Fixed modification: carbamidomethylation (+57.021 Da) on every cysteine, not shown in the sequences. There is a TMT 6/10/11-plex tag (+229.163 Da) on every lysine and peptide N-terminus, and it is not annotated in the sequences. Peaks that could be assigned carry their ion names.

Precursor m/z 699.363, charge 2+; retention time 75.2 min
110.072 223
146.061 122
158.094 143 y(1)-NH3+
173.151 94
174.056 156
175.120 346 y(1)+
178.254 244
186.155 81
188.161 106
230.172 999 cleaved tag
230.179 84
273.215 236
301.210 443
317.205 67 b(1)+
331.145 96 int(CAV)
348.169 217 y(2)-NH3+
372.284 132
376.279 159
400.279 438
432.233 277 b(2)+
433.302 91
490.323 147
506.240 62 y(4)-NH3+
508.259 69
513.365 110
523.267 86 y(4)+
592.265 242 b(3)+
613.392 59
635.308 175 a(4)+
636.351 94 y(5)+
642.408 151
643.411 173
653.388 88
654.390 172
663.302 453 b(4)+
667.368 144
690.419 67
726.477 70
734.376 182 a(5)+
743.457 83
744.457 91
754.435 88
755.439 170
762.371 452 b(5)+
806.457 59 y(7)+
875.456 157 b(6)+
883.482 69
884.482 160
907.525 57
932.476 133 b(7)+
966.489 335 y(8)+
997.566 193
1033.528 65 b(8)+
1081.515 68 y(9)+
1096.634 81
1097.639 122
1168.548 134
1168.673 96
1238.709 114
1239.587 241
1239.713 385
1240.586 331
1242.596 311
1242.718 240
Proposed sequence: SDCAVIGTW[Trp->Kynurenin]R (90%)
Chemical formula: C56[13C]4H97N16[15N]O19S; Calculated monoisotopic mass: 1396.6972 Da; Intensity explained: 41%; Cleavages seen: 9 of 9; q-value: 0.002; Protein's organism: Desulfitobacterium hafniense; Neutral mass: 1396.711 Da; Residues the ladder does not order: none

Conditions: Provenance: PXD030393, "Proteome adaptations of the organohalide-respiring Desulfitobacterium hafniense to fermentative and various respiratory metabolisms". Species sampled: Desulfitobacterium hafniense DCB-2. Sample conditions: strain: DCB-2; material: cells; extract: OFF-Gel peptide fraction; fraction: 05. Protein cleavage by trypsin. Fragmentation by HCD; spectra measured on Orbitrap Fusion Lumos.